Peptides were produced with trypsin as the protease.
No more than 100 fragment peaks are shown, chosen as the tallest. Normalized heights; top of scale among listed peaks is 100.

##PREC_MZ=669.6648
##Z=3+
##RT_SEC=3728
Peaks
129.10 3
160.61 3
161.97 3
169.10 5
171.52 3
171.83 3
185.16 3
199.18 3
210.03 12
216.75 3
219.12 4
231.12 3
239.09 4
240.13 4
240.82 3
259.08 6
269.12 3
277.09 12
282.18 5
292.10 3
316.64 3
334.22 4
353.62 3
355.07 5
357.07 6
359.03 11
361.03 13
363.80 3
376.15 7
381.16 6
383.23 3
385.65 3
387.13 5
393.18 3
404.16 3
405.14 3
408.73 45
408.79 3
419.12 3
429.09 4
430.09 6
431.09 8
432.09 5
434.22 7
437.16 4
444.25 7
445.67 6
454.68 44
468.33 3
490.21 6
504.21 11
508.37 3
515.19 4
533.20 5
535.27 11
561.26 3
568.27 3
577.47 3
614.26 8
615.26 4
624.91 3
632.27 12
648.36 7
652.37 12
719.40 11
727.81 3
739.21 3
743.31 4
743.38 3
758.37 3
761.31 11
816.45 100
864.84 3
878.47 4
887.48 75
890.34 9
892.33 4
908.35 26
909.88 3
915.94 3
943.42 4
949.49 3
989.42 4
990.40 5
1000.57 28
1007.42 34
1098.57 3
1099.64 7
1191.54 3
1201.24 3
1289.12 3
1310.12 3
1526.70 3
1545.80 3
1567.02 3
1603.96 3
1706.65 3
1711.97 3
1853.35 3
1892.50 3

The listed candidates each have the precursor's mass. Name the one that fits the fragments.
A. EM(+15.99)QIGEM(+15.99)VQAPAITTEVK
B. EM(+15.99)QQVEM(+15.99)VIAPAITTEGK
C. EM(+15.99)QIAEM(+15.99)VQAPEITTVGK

B.

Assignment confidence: confident
Peak assignments:
129.10 y1-H2O
169.10 int. AP
240.13 int. APA
259.08 b2-H2O
277.09 b2
282.18 int. IAP
376.15 int. VEM(+15.99)
387.13 b3-H2O
404.16 int. M(+15.99)QQ
405.14 b3
408.73 y8²⁺
434.22 y4
444.25 y9²⁺
504.21 int. QVEM(+15.99)
515.19 b4-H2O
533.20 b4
535.27 y5
614.26 b5-H2O
632.27 b5
648.36 y6
719.40 y7
743.31 b6-H2O
761.31 b6
816.45 y8
887.48 y9
890.34 b7-H2O
908.35 b7
943.42 b8-CH4SO
989.42 b8-H2O
1000.57 y10
1007.42 b8
1099.64 y11
1191.54 b10